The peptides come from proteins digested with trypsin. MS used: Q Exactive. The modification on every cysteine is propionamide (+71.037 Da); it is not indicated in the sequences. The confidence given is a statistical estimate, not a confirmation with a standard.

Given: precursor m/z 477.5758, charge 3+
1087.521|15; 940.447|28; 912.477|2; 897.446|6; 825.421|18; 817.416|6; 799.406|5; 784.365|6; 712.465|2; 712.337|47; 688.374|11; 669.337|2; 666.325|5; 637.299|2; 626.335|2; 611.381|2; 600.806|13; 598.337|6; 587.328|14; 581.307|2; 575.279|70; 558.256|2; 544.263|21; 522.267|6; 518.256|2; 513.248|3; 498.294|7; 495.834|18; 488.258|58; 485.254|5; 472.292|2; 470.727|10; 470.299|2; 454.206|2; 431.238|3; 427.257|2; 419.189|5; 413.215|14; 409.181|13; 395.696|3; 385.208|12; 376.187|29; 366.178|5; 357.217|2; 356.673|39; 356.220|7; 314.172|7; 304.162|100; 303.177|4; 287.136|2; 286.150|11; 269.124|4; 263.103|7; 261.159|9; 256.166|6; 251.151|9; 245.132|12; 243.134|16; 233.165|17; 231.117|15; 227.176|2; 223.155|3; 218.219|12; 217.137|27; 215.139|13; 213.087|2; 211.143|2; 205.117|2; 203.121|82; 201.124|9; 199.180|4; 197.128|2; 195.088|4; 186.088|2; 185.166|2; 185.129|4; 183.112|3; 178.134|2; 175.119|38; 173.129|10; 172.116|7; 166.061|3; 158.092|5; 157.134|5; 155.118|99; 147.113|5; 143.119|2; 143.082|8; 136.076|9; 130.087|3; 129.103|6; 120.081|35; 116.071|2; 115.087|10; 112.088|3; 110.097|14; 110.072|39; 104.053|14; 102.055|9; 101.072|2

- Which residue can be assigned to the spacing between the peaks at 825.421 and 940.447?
  A difference of 115.026 is observed; it matches aspartate (D), residue mass 115.027.

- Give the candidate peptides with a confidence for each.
  * VMLFDLHGVDER [confident]

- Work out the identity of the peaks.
  102.055 Imm-E; 104.053 Imm-M; 110.072 Imm-H; 112.088 Imm-R-NH3; 120.081 Imm-F; 158.092 y1-NH3; 175.119 y1; 195.088 int HG; 203.121 a2; 217.137 int ML-CO; 223.155 int LH-CO; 231.117 b2; 233.165 int LF-CO; 245.132 int ML; 251.151 int LH; 261.159 int LF; 263.103 int FD; 286.150 y2-H2O; 287.136 y2-NH3; 304.162 y2; 356.673 y6^2+; 366.178 int DLH; 376.187 int LFD; 409.181 int HGVD; 413.215 y7^2+; 419.189 y3; 470.727 y8^2+; 513.248 int FDLH; 518.256 y4; 544.263 y9^2+; 558.256 y5-NH3; 575.279 y5; 600.806 y10^2+; 666.325 y11^2+; 712.337 y6; 825.421 y7; 940.447 y8; 1087.521 y9

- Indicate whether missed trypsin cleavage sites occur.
  No missed sites.

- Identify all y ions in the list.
  y1, y2, y3, y4, y5, y6, y7, y8, y9, y10 and y11.

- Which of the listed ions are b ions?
  b2.